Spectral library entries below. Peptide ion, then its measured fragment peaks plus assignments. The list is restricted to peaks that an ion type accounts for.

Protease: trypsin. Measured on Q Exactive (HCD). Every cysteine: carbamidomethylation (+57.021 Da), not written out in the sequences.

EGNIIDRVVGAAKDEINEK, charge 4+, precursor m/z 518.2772
147.113,230 = y1
169.061,286 = b2-18
200.140,285 = int(AK)
258.145,202 = y2-18
276.156,132 = y2
283.105,1000 = b3-18
390.198,207 = y3
396.190,300 = b4-18
438.229,208 = y7(2+)
503.286,200 = y4
509.270,138 = y9(2+)
515.277,439 = y14(3+)
537.777,515 = y10(2+)
552.971,742 = y15(3+)
587.311,175 = y11(2+)
632.326,234 = y5
747.355,833 = y6
780.405,178 = b7-18
875.448,241 = y7
879.469,170 = b8-18
Reliability: 99%

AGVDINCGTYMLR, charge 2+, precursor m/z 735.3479
129.065,78 = b2
136.076,62 = Y immonium
175.119,508 = y1
201.123,212 = int(DI-28)
215.102,193 = int(VD)
228.134,173 = b3
229.117,75 = int(DI)
272.123,141 = int(GVD)
275.081,59 = int(NC)
288.203,194 = y2
343.162,626 = b4
419.243,109 = y3
582.304,125 = y4
683.351,79 = y5
740.374,504 = y6
882.394,69 = y7-18
900.404,525 = y7
997.416,140 = y8-17
1014.450,1000 = y8
1127.538,264 = y9
1242.556,270 = y10
Reliability: 99%

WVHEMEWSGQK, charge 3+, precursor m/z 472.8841
101.071,157 = Q immonium
102.055,309 = E immonium
104.053,135 = M immonium
110.072,280 = H immonium
129.103,638 = y1-18
130.087,189 = y1-17
147.113,342 = y1
159.092,1000 = W immonium
332.194,219 = y3
419.226,589 = y4
423.215,114 = b3
552.260,134 = b4
605.305,253 = y5
812.346,114 = b6
Reliability: 99%

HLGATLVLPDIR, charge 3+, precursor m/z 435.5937
110.072,102 = H immonium
158.093,31 = y1-17
175.119,158 = y1
213.087,48 = int(PD)
223.156,61 = a2
250.646,145 = y4(2+)
251.150,154 = b2
271.177,48 = y2-17
288.204,1000 = y2
379.209,40 = b4
403.233,99 = y3
462.250,129 = b5-18
480.257,151 = b5
483.256,48 = y4-17
500.285,354 = y4
565.348,58 = a6
575.333,121 = b6-18
593.343,297 = b6
613.367,153 = y5
664.417,53 = a7
674.396,45 = b7-18
692.408,117 = b7
712.432,47 = y6
Reliability: 99%

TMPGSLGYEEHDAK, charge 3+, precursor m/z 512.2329
110.071,153 = H immonium
129.102,206 = y1-18
136.076,493 = Y immonium
147.113,155 = y1
205.100,1000 = a2
218.150,306 = y2
224.103,175 = int(PGS-18)
233.095,185 = b2
242.113,436 = int(PGS)
470.236,205 = y4
599.281,127 = y5
651.801,159 = y12(2+)
728.323,154 = y6
891.386,125 = y7
948.406,418 = y8
1205.539,177 = y11
Reliability: 99%